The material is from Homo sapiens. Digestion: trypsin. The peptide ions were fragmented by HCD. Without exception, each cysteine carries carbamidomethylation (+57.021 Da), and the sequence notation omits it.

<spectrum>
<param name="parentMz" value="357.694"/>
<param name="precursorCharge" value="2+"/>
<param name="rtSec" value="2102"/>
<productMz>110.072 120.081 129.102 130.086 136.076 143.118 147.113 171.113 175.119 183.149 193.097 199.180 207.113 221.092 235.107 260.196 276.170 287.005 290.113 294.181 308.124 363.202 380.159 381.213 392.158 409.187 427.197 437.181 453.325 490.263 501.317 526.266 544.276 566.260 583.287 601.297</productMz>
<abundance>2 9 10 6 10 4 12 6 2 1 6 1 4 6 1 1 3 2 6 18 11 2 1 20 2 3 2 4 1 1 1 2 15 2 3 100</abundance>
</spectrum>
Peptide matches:
* IGYSFK (prob. 0.99)
Bonds covered: 5 of 5
Protein: U3 small nucleolar RNA-associated protein 6 homolog (UTP6, Q9NYH9)
Taxon: Homo sapiens
Explained peaks: 601.297 is y5, 381.213 is y3, 294.181 is y2, 544.276 is y4, 147.113 is y1, 308.124 is int(GYS), 129.102 is y1-H2O, 136.076 is imm(Y), 120.081 is imm(F), 290.113 is int(GYS-H2O), 221.092 is int(GY), 171.113 is b2, 130.086 is y1-NH3, 193.097 is int(GY-CO), 207.113 is int(SF-CO), 143.118 is a2, 276.170 is y2-H2O, 583.287 is y5-H2O, 526.266 is y4-H2O, 363.202 is y3-H2O, 235.107 is int(SF)